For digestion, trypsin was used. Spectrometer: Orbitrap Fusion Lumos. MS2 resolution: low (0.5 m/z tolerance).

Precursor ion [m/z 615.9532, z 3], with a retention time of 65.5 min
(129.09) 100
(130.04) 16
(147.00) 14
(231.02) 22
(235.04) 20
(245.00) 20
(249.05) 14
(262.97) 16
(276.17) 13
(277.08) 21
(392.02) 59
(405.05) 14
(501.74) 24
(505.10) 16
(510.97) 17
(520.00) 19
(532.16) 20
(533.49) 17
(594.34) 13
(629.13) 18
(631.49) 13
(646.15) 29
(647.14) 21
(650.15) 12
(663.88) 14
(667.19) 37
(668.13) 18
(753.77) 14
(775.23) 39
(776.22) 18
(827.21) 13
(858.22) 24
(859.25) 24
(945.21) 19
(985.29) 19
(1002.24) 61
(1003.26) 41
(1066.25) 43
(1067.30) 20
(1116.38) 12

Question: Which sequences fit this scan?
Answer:
#1 KFEDFLGSM(ox)ENNRDK (firm)

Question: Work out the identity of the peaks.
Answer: 129.09 y1-H2O+, 147.00 y1+, 245.00 y2-NH3+, 276.17 b2+, 405.05 b3+, 505.10 y8++, 520.00 b4+, 532.16 y4+, 533.49 y9++, 629.13 y5-NH3+, 646.15 y5+, 650.15 b5-NH3+, 663.88 y11++, 667.19 b5+, 668.13 b5+ M+1, 775.23 y6+, 776.22 y6+ M+1, 859.25 y14++, 1066.25 y9+, 1067.30 y9+ M+1

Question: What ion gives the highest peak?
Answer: Peak at m/z 129.09, assigned y1-H2O+: the last residue (K), charge 1+ after loss of water.

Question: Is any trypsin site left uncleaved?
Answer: 2 missed, following K1 and R13.

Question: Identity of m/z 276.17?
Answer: For m/z 276.17, the assignment is b2+: the first 2 residues (KF), charge 1+.

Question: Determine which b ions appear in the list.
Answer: b2, b3, b4 and b5.